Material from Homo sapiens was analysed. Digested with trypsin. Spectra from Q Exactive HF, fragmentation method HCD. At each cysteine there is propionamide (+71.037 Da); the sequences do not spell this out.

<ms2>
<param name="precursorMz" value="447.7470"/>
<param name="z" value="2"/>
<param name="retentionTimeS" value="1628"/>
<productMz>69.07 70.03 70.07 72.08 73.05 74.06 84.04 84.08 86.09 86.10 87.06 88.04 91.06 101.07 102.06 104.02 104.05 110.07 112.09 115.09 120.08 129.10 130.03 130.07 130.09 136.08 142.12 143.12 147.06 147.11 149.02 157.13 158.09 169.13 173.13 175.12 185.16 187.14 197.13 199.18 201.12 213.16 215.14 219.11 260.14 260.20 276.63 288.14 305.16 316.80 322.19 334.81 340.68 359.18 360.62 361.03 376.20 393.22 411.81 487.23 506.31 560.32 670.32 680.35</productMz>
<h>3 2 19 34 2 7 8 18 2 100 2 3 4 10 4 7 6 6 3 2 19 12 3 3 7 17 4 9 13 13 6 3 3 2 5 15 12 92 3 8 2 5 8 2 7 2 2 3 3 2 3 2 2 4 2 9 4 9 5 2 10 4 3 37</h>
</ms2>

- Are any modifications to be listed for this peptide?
  No, none.

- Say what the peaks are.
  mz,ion
175.12,y1+ +R
322.19,y2+ +F
393.22,y3+ +A
506.31,y4+ +L
680.35,y5+ +C
340.68,y5++
215.14,b2+ +TI
158.09,y1-NH3+
305.16,y2-NH3+
376.20,y3-NH3+
197.13,b2-H2O+
74.06,a1+
187.14,a2+
219.11,int(AF)
260.14,int(IC-CO)
288.14,int(IC)
359.18,int(CLA)
86.10,immonium L/I
112.09,immonium R-NH3
120.08,immonium F

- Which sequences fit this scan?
  1. TICLAFR	99%

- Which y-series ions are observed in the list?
  y1, y2, y3, y4 and y5.

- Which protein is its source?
  Plasma membrane calcium-transporting ATPase 1 (ATP2B1, P20020), residues 647 to 653.